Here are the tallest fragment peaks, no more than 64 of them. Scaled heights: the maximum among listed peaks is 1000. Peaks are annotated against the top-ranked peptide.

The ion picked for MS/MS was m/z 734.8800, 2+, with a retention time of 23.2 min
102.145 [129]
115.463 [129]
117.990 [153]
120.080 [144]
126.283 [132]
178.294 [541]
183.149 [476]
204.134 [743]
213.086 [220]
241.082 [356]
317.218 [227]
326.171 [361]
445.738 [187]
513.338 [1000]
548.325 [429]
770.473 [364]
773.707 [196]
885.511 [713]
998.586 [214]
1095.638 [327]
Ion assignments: y2 = 204.134, y3 = 317.218, y5 = 513.338, y8 = 770.473, y10 = 998.586, y11 = 1095.638, y11++ = 548.325, b2-H2O = 241.082, int. DP = 213.086, int. DPI = 326.171
Call: EEDPIDGSIPVIGK - 99%
Molecular formula: C64H105N15O24 | Calculated monoisotopic mass: 1467.7457 Da | Error: -0.2 ppm | Bonds covered: 6 of 13 | Stretches of unproven order: E1-D3, I5-D6, G7-I9, P10-V11, G13-K14

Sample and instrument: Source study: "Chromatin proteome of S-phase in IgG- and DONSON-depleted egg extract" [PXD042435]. The sample derives from Xenopus laevis. Conditions of this sample: material: egg extract replicating chromatin; fraction: band 02. Digested with trypsin. The instrument used was Orbitrap Fusion Lumos.